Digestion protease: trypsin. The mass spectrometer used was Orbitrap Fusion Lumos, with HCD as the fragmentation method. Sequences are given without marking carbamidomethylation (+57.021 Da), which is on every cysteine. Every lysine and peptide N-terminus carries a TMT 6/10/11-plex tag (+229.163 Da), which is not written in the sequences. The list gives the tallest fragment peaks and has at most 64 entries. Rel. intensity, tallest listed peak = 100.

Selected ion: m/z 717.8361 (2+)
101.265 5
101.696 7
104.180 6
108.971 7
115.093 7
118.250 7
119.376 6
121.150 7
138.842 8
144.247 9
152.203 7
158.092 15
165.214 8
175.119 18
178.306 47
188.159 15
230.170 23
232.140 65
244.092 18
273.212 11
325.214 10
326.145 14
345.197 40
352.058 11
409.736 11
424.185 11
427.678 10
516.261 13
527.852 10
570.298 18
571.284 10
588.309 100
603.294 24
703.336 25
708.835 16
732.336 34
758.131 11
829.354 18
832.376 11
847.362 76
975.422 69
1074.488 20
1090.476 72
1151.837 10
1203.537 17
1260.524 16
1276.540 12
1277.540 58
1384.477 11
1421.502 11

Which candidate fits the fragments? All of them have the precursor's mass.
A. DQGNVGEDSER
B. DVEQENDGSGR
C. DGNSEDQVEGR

Best fit: C
How many b and y ions does each candidate match? 3 for A, 5 for B and 14 for C.

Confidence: 0.99
Annotation:
m/z 158.092: y1-17
m/z 175.119: y1
m/z 230.170: cleaved tag
m/z 232.140: y2
m/z 244.092: internal-DQ
m/z 345.197: b1
m/z 516.261: b3
m/z 570.298: y5-18
m/z 571.284: y5-17
m/z 588.309: y5
m/z 603.294: b4
m/z 703.336: y6
m/z 708.835: prec-18^2
m/z 732.336: b5
m/z 829.354: b6-18
m/z 832.376: y7
m/z 847.362: b6
m/z 975.422: b7
m/z 1074.488: b8
m/z 1090.476: y10
m/z 1203.537: b9